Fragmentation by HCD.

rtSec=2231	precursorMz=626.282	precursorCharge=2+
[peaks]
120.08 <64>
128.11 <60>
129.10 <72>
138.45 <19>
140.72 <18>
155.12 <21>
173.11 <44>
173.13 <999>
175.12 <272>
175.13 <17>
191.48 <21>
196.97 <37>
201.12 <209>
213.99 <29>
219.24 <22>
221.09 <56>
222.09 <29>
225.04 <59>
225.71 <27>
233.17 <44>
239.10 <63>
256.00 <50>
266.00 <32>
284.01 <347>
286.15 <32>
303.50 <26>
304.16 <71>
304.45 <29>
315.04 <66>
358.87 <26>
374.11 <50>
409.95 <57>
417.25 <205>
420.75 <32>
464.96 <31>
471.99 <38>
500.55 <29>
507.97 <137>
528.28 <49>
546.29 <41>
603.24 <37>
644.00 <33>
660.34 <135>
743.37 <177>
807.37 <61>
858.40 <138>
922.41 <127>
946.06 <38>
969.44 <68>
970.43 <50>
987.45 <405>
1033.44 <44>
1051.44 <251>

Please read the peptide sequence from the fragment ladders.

The precursor, m/z 626.282 with charge state 2+, has neutral mass 1250.549 Da.

In the y series, reading runs from the C-terminus and begins at water plus a proton (19.018):
y1 175.12: +156.10 = R
y2 304.16: +129.04 = E
y3 417.25: +113.09 = L/I
y4 546.29: +129.04 = E
y5 660.34: +114.05 = N
y6 807.37: +147.03 = M(+15.99)
y7 922.41: +115.04 = D
y8 1051.44: +129.03 = E
Remainder from the last y ion to MH+: 200.12 = possibly L/I + S, or T + V (order not shown)

What the steps support is <gap 200.12>EDM(+15.99)NELER; they leave the rest open. Mass does not tell L from I, so L stands for either.

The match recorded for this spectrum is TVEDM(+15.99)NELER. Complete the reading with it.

The gap of 200.12 is TV, calculated 200.116.
Calculated mass 1250.545 Da; observed 1250.549 Da.

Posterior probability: 99%
Peak annotations: 175.12 -> y1; 304.16 -> y2; 417.25 -> y3; 546.29 -> y4; 660.34 -> y5; 807.37 -> y6; 922.41 -> y7; 1051.44 -> y8; 201.12 -> b2; 286.15 -> y2-H2O; 528.28 -> y4-H2O; 743.37 -> y6-CH4SO; 858.40 -> y7-CH4SO; 987.45 -> y8-CH4SO; 1033.44 -> y8-H2O; 173.13 -> a2